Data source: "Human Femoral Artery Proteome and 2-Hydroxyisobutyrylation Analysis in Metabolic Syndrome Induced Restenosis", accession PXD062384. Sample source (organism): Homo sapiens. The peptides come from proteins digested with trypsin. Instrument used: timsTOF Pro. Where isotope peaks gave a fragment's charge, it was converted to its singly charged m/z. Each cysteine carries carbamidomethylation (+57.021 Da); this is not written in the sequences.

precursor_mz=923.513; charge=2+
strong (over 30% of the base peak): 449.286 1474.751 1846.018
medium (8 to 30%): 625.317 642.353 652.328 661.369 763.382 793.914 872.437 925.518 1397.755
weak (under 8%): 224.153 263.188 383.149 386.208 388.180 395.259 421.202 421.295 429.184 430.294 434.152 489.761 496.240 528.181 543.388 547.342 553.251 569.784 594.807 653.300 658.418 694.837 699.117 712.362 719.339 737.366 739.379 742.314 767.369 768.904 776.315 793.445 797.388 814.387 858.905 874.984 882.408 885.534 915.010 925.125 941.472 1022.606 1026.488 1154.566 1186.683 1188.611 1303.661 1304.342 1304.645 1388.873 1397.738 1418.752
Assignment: VVLHPN[Deamidated]YHQVDIGLIK
Estimated confidence: confident, 98%
Modifications: deamidation on N6; Chemical formula: C86H136N22O23; Calculated monoisotopic mass: 1845.0149 Da; Intensity explained: 47%
Fragment ions:
  429.184 internal-YHQ
  430.294 y4
  449.286 b4
  543.388 y5
  594.807 b10++
  652.328 b11++
  658.418 y6
  661.369 b6
  737.366 b13++
  793.914 b14++
  885.534 y8
  915.010 prec-NH3++
  1022.606 y9
  1188.611 b10
  1303.661 b11
  1397.738 y12
  1846.018 prec